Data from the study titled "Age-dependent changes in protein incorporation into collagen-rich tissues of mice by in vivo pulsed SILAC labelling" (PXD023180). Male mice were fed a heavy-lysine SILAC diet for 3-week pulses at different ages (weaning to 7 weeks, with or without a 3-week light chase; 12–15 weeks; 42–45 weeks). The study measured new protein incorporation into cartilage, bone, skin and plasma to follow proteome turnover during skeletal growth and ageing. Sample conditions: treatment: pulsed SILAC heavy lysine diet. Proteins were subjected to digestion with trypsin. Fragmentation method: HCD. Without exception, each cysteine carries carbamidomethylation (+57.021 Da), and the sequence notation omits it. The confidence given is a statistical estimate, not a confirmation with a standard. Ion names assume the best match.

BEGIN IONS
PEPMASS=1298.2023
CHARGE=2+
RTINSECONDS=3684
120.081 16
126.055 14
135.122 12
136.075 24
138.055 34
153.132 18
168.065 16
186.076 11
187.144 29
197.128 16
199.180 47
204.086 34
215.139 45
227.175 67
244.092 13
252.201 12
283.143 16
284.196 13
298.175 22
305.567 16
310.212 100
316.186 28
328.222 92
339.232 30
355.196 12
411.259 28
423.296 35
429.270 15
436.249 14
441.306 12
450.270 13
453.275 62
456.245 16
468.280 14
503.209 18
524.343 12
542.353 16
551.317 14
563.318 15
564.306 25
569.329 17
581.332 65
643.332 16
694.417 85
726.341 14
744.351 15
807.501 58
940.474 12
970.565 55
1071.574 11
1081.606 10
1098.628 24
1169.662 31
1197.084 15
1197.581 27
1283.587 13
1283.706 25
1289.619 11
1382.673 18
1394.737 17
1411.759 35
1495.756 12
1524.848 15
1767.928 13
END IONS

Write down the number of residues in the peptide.
23 residues in total.

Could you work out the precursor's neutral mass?
2594.390 Da = 2 × (m/z − 1.00728).

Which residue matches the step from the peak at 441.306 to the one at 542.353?
Between the peaks lies a gap of 101.047, matching threonine (T), for which the residue mass is 101.048.

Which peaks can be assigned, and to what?
b3-H2O (310.212); b3 (328.222); y6 (694.417); b2 (227.175); y5 (581.332); y4 (453.275); y7 (807.501); y8 (970.565); a2 (199.180); internal IT (215.139); y12 (1411.759); b4-H2O (423.296); y10 (1169.662); y3 (339.232); internal IT-CO (187.144); internal TIT (316.186); y11 (1283.706); y5-NH3 (564.306); y9 (1098.628); imm. Y (136.075); internal TIT-H2O (298.175); y1 (153.132); y12-NH3 (1394.737); internal IT-H2O (197.128); b5 (542.353); y5-H2O (563.318); internal ITIT (429.270); y13 (1524.848); y4-NH3 (436.249); y15 (1767.928); internal QD (244.092); y1-H2O (135.122); b4 (441.306); y2 (252.201); b5-H2O (524.343); b10 (1071.574); y9-NH3 (1081.606)

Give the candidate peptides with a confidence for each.
IITITGTQDQIQNAQYLLQNSVK[Label:13C(6)]
Estimated confidence: 0.99
Could also be: none found

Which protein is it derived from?
Heterogeneous nuclear ribonucleoprotein K (Hnrnpk, P61979), residues 434 to 456.

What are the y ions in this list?
y1, y2, y3, y4, y5, y6, y7, y8, y9, y10, y11, y12, y13 and y15.

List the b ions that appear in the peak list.
b2, b3, b4, b5 and b10.

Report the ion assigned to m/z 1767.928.
m/z 1767.928 is assigned as y15, that is, the last 15 residues (DQIQNAQYLLQNSVK), charge 1+.